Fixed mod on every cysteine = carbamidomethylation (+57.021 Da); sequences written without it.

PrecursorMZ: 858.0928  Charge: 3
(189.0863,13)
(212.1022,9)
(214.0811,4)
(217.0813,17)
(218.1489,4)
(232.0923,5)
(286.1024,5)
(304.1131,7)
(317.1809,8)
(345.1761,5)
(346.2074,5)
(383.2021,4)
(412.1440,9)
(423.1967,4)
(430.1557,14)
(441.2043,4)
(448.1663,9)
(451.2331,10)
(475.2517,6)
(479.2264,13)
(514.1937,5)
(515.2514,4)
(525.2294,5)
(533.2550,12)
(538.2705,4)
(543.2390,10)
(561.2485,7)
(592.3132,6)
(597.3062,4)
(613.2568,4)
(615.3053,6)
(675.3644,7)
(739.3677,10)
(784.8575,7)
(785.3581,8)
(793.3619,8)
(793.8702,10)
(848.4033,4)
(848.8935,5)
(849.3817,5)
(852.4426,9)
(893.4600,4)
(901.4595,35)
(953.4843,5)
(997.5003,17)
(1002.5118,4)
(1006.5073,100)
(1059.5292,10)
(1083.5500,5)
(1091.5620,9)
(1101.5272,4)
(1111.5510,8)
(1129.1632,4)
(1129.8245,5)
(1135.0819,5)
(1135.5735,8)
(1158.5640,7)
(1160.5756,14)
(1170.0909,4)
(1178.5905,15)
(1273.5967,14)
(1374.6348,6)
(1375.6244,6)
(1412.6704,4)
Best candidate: SESSGIPERPCVLTGTPESIEQAK (prob. 99%)
Modifications: only the fixed ones | Calculated monoisotopic mass: 2571.2486 Da | Intensity explained: 62% | Protein: Far upstream element-binding protein 3 (FUBP3, Q96I24) | Position in protein: 115-138 | Precursor neutral mass: 2571.257 Da
Identified fragments: y18++ (1006.51), y8 (901.46), b2 (217.08), y18-H2O++ (997.50), y22++ (1178.59), b5-H2O (430.16), y11 (1160.58), a2 (189.09), a6 (533.26), b6-H2O (543.24), y10 (1059.53), y8++ (451.23), b5 (448.17), y20++ (1091.56), b6 (561.25), b3 (304.11), y6 (675.36), y4 (475.25), y3 (346.21), y21++ (1135.08), SSGI internal (345.18), b3-H2O (286.10), SSG internal (232.09), PER internal (383.20), y2 (218.15), b13 (1412.67), y16++ (893.46), SSG-H2O internal (214.08), y9 (1002.51)

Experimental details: The sample was sourced from Homo sapiens. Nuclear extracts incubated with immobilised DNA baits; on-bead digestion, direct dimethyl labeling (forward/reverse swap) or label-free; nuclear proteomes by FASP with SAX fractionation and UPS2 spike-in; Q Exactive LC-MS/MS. Sample conditions: strain: K562; treatment: none (nuclear proteome); extract: nuclear extract, FASP digest; method: label-free, SAX fractionation; fraction: SAX pH 11. Fragmentation technique: HCD.